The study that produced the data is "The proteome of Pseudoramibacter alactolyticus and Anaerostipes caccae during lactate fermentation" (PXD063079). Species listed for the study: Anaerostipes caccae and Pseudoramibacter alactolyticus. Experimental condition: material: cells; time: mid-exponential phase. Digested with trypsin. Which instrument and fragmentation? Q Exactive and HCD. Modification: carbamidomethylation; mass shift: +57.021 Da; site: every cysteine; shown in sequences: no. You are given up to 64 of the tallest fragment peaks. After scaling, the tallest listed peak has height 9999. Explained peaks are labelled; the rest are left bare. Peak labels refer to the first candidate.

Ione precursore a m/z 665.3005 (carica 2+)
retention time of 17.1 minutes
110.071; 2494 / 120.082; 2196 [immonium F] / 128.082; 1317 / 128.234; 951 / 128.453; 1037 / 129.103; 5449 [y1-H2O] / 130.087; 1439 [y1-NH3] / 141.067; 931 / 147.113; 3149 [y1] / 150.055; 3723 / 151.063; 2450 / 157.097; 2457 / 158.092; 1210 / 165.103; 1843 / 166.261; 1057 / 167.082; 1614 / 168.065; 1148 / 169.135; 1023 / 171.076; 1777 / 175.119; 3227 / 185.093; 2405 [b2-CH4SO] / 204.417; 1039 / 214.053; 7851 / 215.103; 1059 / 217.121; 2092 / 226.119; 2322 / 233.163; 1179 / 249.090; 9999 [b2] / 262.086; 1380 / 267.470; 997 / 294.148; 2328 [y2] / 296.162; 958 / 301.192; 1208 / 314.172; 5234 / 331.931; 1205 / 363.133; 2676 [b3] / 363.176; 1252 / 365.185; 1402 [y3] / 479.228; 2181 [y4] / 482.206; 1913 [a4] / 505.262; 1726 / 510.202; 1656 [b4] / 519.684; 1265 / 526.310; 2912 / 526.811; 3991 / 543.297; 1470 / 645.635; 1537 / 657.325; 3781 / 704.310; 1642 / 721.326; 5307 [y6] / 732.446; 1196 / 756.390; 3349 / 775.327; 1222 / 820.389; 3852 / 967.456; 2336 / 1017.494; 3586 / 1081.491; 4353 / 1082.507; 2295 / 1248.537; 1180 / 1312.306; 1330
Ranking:
* TM[Oxidation]NFVNQNAM[Oxidation]K, firm
Modified residues: oxidation on M2 and oxidation on M10
Elemental formula: C54H88N16O19S2
Calculated mass: 1328.5853 Da
Error: +0.9 ppm
Share of listed intensity explained: 30%
Cleavages seen: 8 of 10
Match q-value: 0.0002
Protein: Glucose-6-phosphate isomerase (pgi, B0MH85)
Residues: 357-367
Residues whose order the peaks leave open: T1-M2, N6-Q7